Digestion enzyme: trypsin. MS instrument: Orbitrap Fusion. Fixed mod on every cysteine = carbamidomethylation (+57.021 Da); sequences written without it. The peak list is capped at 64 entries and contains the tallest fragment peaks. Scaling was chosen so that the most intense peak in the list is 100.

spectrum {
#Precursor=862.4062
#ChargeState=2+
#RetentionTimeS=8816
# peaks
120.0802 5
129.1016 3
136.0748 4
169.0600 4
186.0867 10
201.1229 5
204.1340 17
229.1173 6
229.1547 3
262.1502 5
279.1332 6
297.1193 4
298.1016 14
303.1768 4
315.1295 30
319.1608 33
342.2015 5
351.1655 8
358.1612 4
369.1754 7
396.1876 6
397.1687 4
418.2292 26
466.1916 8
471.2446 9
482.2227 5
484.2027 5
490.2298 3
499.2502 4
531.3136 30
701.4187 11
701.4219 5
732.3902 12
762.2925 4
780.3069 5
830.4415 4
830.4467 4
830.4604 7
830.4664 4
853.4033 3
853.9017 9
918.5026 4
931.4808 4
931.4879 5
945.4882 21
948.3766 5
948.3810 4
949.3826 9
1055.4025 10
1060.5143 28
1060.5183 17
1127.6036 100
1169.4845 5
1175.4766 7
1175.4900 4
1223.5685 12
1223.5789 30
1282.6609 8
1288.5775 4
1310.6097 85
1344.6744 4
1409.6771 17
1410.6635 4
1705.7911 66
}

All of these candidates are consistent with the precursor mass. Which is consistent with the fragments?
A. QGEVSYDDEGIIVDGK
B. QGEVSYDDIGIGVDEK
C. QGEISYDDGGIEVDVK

Answer: A, QGEVSYDDEGIIVDGK.

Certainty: 99%
Explained peaks:
y1-H2O	129.1016
Imm-Y	136.0748
b2-NH3	169.0600
b2	186.0867
internal EV-CO	201.1229
y2	204.1340
internal EV	229.1173
b3-H2O	297.1193
b3-NH3	298.1016
b3	315.1295
y3	319.1608
b4-H2O	396.1876
b4-NH3	397.1687
y4	418.2292
b5-NH3	484.2027
y5	531.3136
y7	701.4187
b7-NH3	762.2925
y8	830.4604
prec-H2O(2+)	853.4033
y9	945.4882
y10	1060.5143
b11-H2O	1175.4900
y11	1223.5789
b12-H2O	1288.5775
y12	1310.6097
y13	1409.6771